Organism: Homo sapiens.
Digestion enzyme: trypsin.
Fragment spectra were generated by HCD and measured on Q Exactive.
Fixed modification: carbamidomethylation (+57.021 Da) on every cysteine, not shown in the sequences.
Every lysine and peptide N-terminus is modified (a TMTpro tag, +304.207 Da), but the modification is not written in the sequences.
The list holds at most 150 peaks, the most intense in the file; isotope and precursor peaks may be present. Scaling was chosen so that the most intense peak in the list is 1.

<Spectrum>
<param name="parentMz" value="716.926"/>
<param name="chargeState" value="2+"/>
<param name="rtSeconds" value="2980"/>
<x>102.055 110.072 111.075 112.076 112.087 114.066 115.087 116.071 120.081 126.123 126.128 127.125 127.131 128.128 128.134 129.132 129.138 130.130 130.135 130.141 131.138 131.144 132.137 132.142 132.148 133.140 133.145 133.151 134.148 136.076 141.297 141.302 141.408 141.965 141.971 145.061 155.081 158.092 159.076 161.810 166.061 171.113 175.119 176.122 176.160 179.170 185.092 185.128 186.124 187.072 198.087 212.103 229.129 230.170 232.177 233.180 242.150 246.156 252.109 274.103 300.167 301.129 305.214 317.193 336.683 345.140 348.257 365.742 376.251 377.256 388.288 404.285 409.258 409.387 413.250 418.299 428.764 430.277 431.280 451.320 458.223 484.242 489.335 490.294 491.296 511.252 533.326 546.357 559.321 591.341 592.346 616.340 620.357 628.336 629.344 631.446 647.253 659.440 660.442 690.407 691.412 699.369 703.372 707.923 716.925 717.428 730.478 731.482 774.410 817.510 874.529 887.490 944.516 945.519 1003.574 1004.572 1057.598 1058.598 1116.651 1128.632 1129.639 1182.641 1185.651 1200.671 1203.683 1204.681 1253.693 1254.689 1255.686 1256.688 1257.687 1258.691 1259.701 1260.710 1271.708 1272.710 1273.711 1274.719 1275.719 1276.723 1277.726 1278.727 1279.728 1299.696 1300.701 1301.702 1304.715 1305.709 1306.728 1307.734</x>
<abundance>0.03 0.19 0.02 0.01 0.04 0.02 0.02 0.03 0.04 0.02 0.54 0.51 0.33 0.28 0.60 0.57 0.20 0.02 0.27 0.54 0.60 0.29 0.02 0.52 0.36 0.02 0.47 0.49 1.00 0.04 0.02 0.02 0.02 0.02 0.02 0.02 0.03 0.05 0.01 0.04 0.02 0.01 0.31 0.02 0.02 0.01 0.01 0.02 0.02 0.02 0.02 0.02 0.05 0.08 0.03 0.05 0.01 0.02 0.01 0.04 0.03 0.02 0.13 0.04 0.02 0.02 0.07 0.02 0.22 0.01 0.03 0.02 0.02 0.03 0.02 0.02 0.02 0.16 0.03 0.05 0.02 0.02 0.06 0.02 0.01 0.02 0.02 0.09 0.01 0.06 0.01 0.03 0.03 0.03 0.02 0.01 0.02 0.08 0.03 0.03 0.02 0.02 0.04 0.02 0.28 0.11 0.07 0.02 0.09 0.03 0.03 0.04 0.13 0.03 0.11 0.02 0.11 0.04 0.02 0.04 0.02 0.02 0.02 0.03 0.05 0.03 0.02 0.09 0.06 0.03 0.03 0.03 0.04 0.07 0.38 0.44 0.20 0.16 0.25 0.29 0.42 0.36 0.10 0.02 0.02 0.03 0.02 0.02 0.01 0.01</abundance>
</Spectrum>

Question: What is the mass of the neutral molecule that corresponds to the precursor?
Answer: 1431.837 Da, i.e. (m/z − 1.00728) × 2.

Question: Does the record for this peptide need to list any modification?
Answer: No modification to report.

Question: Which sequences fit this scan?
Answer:
1. ALGLASGELAAR, probability 99%

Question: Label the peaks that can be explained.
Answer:
- y1, 175.12
- y2, 246.16
- y3, 317.19
- y4, 430.28
- y5, 559.32
- y6, 616.34
- y7, 703.37
- y8, 774.41
- y9, 887.49
- y10, 944.52
- y11, 1057.60
- b1, 376.25
- b2, 489.34
- b3, 546.36
- b4, 659.44
- b5, 730.48
- b6, 817.51
- b7, 874.53
- b8, 1003.57
- b9, 1116.65
- y1-NH3, 158.09
- y2-NH3, 229.13
- y3-NH3, 300.17
- y4-NH3, 413.25
- a1, 348.26
- a4, 631.45
- precursor-H2O²⁺, 707.92
- precursor²⁺, 716.93
- GLA internal, 242.15
- SGE internal, 274.10
- ASGE internal, 345.14
- E immonium, 102.06
- R-NH3 immonium, 112.09
- cleaved tag, 305.21
- reporter ion, 126.12
- reporter ion, 126.13
- reporter ion, 127.13
- reporter ion, 127.13
- reporter ion, 128.13
- reporter ion, 128.13
- reporter ion, 129.13
- reporter ion, 129.14
- reporter ion, 130.13
- reporter ion, 130.14
- reporter ion, 130.14
- reporter ion, 131.14
- reporter ion, 131.14
- reporter ion, 132.14
- reporter ion, 132.14
- reporter ion, 132.15
- reporter ion, 133.14
- reporter ion, 133.15
- reporter ion, 133.15
- reporter ion, 134.15
- y1 13C, 176.12
- b1 13C, 377.26
- y4 13C, 431.28
- b4 13C, 660.44
- precursor²⁺ 13C, 717.43
- b5 13C, 731.48
- y10 13C, 945.52
- b8 13C, 1004.57
- y11 13C, 1058.60

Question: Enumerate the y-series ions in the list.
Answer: y1, y2, y3, y4, y5, y6, y7, y8, y9, y10 and y11.